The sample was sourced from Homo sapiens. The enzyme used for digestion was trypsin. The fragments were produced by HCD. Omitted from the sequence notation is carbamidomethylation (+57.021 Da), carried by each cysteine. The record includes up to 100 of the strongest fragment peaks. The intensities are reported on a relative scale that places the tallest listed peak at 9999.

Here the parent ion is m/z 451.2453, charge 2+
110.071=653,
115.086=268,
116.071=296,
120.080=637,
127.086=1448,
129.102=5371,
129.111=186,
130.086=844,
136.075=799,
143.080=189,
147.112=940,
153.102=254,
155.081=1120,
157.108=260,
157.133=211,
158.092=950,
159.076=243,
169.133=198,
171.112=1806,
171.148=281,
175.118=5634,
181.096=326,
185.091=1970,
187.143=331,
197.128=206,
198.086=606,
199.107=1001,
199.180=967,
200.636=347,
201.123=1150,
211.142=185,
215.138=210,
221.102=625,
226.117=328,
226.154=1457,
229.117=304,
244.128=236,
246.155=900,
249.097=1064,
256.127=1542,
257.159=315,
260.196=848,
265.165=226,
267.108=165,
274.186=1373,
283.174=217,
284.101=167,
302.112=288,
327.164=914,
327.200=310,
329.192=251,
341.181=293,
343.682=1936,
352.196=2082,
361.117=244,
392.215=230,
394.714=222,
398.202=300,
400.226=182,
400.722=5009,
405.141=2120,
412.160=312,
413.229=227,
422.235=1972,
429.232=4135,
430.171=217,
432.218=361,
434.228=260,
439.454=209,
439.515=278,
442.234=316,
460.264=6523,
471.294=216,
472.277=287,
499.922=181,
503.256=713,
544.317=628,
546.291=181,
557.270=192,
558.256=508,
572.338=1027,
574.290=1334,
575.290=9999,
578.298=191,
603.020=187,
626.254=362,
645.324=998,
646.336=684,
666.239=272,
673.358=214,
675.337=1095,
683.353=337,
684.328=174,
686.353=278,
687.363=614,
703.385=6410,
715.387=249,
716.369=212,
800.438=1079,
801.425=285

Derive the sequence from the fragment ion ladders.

The precursor has m/z 451.2453 and charge 2+, which gives a neutral mass of 900.476 Da.

Stepping through the y ions from the C-terminus, beginning from water plus a proton (19.018):
y1 175.118: +156.100 = R
y2 274.186: +99.068 = V
y3 460.264: +186.078 = W
y4 575.290: +115.026 = D
y5 703.385: +128.095 = K
y6 800.438: +97.053 = P
Spacing between the final y ion and MH+: 101.05 = T

Start at 1.007 (a proton) and follow the b series from the N-terminus:
b2 199.107: +198.100 = perhaps P + T (order unknown)
b3 327.200: +128.093 = K

The matched peptide is TPKDWVR, calculated mass 900.482 Da.

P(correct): 99%
Fragment assignments:
175.118,y1 +R
274.186,y2 +V
460.264,y3 +W
575.290,y4 +D
703.385,y5 +K
352.196,y5 2+
800.438,y6 +P
400.722,y6 2+
199.107,b2 +TP
327.200,b3 +K
157.108,y1-H2O
158.092,y1-NH3
257.159,y2-NH3
686.353,y5-NH3
343.682,y5-NH3 2+
181.096,b2-H2O
171.112,a2
226.154,PK internal
244.128,KD internal
302.112,DW internal
341.181,PKD internal